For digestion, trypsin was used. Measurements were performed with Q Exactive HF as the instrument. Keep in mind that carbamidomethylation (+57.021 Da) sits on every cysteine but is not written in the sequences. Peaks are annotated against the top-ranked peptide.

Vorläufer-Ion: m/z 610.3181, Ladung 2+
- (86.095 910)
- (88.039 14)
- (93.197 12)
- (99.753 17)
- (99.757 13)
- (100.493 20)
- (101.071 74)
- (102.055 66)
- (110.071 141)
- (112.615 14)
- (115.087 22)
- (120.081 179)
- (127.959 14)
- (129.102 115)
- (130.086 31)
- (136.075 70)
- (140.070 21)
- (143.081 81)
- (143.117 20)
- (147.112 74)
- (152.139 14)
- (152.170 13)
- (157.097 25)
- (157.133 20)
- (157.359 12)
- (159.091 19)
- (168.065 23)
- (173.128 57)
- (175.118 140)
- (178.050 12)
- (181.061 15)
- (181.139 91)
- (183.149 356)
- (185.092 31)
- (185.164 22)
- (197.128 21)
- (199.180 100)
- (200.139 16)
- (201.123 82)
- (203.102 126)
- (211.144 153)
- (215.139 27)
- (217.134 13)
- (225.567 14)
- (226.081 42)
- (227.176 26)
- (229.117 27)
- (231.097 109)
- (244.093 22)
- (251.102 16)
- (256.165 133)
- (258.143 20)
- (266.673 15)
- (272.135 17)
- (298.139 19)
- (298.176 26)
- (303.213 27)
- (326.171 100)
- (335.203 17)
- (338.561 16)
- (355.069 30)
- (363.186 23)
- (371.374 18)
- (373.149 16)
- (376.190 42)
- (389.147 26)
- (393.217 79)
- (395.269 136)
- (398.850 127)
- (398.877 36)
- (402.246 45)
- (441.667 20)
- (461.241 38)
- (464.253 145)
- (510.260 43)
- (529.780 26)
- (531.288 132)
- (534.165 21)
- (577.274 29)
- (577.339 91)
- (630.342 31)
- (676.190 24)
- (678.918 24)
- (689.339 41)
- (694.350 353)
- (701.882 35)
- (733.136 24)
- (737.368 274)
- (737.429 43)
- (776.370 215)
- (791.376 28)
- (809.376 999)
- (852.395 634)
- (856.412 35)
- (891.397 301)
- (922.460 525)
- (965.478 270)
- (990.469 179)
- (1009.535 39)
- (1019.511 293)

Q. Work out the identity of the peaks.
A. {"y1 +R": 175.118, "y3 +QV": 402.246, "y4 +E": 531.288, "y5 +Y": 694.350, "y7 +EV": 922.460, "y8 +P": 1019.511, "y8 2+": 510.260, "b2 +SI": 201.123, "b3 +P": 298.176, "a2": 173.128, "int PEV": 326.171, "L/I immonium": 86.095, "Q immonium": 101.071, "E immonium": 102.055, "Y immonium": 136.075}

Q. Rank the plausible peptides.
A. SIPEVYEQVR, almost certain

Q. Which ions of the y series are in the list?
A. y1, y3, y4, y5, y7 and y8.

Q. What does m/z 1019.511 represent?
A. m/z 1019.511 is labelled y8, which refers to the last 8 residues (PEVYEQVR), charge 1+.